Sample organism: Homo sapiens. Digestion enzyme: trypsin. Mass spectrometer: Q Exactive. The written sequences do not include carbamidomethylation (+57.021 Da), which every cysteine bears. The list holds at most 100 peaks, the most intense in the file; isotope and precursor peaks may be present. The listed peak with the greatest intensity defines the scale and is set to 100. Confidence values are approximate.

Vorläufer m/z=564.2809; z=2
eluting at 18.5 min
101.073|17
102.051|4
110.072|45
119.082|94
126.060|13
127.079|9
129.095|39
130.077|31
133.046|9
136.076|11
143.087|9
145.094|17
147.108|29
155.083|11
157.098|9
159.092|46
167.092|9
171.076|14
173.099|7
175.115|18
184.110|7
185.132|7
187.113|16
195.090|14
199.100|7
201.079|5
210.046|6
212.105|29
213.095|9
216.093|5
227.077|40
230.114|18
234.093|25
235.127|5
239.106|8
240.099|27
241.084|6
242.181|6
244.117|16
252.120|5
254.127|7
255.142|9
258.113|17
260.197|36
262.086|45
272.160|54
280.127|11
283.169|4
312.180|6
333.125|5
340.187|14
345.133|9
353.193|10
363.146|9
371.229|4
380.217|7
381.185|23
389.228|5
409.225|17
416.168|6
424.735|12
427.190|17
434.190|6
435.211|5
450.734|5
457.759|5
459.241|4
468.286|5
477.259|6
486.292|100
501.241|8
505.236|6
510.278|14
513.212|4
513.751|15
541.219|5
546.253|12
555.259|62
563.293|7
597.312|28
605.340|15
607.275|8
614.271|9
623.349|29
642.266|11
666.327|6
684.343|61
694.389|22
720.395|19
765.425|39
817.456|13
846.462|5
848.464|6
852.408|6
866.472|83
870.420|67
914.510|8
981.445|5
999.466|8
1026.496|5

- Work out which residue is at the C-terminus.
  K, lysine.

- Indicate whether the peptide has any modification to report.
  Modifications to report: none.

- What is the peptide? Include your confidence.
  {"TCTAAHPELK": 0.99}

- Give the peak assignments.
  260.197 [y2], 486.292 [y4], 623.349 [y5], 312.180 [y5++], 694.389 [y6], 765.425 [y7], 866.472 [y8], 1026.496 [y9], 513.751 [y9++], 262.086 [b2], 642.266 [b6], 981.445 [b9], 371.229 [y3-H2O], 468.286 [y4-H2O], 605.340 [y5-H2O], 848.464 [y8-H2O], 424.735 [y8-H2O++], 234.093 [a2], 614.271 [a6], 340.187 [internal PEL], 381.185 [internal TAAH], 110.072 [immonium H]